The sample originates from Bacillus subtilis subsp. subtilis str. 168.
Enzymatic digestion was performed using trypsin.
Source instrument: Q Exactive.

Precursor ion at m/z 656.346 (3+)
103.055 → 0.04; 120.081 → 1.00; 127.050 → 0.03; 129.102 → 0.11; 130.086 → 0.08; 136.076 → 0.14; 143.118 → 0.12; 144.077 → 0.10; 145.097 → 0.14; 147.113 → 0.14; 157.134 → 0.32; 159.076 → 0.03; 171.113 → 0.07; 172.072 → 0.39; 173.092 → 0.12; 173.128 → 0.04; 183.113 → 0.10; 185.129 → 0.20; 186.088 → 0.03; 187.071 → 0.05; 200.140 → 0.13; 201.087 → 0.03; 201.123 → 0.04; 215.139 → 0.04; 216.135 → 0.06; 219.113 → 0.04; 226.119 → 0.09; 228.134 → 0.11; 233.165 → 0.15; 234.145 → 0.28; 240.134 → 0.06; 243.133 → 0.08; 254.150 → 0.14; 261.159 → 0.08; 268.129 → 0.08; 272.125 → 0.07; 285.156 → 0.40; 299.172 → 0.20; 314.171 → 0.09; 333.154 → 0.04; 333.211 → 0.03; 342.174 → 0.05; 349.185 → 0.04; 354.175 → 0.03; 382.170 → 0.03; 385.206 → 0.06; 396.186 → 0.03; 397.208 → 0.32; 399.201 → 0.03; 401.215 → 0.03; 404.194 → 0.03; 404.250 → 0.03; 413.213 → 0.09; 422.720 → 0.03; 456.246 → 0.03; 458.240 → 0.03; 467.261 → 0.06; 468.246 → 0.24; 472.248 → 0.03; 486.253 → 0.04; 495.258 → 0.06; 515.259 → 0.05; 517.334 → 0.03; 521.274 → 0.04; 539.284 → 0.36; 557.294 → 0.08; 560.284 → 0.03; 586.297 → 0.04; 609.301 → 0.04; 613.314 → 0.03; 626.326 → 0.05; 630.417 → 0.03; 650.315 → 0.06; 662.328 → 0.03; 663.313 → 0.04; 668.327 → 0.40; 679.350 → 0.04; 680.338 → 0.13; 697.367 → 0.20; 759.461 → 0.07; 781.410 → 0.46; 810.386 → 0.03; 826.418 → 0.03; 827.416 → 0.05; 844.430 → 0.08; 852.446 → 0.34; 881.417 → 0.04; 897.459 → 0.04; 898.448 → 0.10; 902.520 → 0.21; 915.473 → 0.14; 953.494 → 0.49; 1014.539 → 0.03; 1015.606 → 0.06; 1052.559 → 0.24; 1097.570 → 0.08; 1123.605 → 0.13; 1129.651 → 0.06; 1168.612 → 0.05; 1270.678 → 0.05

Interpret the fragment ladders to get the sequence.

The precursor has m/z 656.346 and charge 3+, which gives a neutral mass of 1966.016 Da.

Start at 19.018 (water plus a proton) and follow the y series from the C-terminus:
y1 147.113: +128.095 = K
y2 234.145: +87.032 = S
y3 397.208: +163.063 = Y
y4 468.246: +71.038 = A
y5 539.284: +71.038 = A
y6 668.327: +129.043 = E
y7 781.410: +113.083 = L/I
y8 852.446: +71.036 = A
y9 953.494: +101.048 = T
y10 1052.559: +99.065 = V
y11 1123.605: +71.046 = A
y12 1270.678: +147.073 = F
From the last y ion to the intact peptide (MH+): 696.35 = a gap, not read here

b ladder (N-terminus first), start = proton (1.007):
b2 172.072: +171.065 = a gap (could be G + N, in either order)
b3 285.156: +113.084 = L/I
b4 342.174: +57.018 = G
b5 399.201: +57.027 = G
b7 626.326: +227.125 = a gap (could be A + R, or L/I + N, or Q + V, in either order)
b8 697.367: +71.041 = A
b9 844.430: +147.063 = F
b10 915.473: +71.043 = A
b11 1014.539: +99.066 = V

So far the sequence reads <171.065>LGG<227.125>AFAVTALEAAYSK, with masses in place of the unread parts. Leu and Ile weigh the same, so both are written L.

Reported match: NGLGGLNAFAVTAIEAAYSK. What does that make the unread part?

- NG: calculated 171.064, observed 171.065
- LN: calculated 227.127, observed 227.125
The peptide's calculated mass is 1966.016 Da.

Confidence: very strong, 99%
Labelled peaks: 120.081 is imm. F; 129.102 is y1-H2O; 130.086 is y1-NH3; 136.076 is imm. Y; 143.118 is GL-CO internal; 144.077 is a2; 145.097 is TA-CO internal; 147.113 is y1; 157.134 is AI-CO internal; 171.113 is GL internal; 172.072 is b2; 173.092 is TA internal; 173.128 is VT-CO internal; 183.113 is VT-H2O internal; 185.129 is AI internal; 186.088 is NA internal; 200.140 is LN-CO internal; 201.087 is EA internal; 201.123 is VT internal; 215.139 is IE-CO internal; 216.135 is y2-H2O; 219.113 is AF internal; 228.134 is LN internal; 234.145 is y2; 243.133 is IE internal; 268.129 is b3-NH3; 272.125 is EAA internal; 285.156 is b3; 299.172 is LNA internal; 314.171 is AIE internal; 333.154 is NAF internal; 342.174 is b4; 382.170 is b5-NH3; 385.206 is AIEA internal; 397.208 is y3; 399.201 is b5; 404.194 is NAFA internal; 468.246 is y4; 495.258 is b6-NH3; 521.274 is y5-H2O; 539.284 is y5; 609.301 is b7-NH3; 626.326 is b7; 650.315 is y6-H2O; 668.327 is y6; 679.350 is b8-H2O; 680.338 is b8-NH3; 697.367 is b8; 781.410 is y7; 826.418 is b9-H2O; 844.430 is b9; 852.446 is y8; 897.459 is b10-H2O; 898.448 is b10-NH3; 915.473 is b10; 953.494 is y9; 1014.539 is b11; 1052.559 is y10; 1097.570 is b12-H2O; 1123.605 is y11; 1168.612 is b13-H2O; 1270.678 is y12